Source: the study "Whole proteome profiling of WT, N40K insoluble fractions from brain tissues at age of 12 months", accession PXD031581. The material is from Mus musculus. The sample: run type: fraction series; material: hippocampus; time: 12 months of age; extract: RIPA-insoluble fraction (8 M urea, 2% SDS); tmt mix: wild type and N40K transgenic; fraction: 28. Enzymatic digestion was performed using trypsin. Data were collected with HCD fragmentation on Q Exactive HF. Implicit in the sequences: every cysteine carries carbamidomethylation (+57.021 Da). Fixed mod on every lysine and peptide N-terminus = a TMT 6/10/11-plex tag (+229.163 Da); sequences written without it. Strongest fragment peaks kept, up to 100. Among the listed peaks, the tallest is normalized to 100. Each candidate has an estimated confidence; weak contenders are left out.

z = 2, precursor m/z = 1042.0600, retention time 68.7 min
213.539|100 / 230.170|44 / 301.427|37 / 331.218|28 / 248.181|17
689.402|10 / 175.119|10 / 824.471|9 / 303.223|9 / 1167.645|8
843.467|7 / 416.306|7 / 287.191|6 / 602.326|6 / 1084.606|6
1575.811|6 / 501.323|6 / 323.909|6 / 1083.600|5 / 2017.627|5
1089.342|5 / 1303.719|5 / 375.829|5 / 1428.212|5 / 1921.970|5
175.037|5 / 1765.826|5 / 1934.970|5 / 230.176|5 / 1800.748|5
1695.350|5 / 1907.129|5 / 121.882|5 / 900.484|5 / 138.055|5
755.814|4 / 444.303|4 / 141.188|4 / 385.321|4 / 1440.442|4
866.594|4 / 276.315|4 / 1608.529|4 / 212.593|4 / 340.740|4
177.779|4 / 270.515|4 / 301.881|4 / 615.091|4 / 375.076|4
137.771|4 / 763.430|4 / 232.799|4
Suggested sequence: TIGSTYM[+15.9949]AAVGLAPTAGTR
P(correct): 0.90
Close rivals: none
Modifications: oxidation on M7
Formula: C87[13C]4H152N23[15N]O29S
Precursor mass error: +3.5 ppm
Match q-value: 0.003
Protein: Adenylate cyclase type 1 (Adcy1, O88444)
Taxon: Mus musculus
Measured neutral mass: 2082.105 Da
Residues the ladder does not order: S4-T5, Y6-M7, A8-V10, G11-A13, P14-T18
Fragment annotation: 175.119 = y1 | 602.326 = y6 | 843.467 = y9 | 1084.606 = y12 | 331.218 = b1 | 444.303 = b2 | 501.323 = b3 | 689.402 = b5 | 1167.645 = y13-CH4SO | 1575.811 = y17-CH4SO | 303.223 = a1 | 416.306 = a2 | 230.170 = whole tag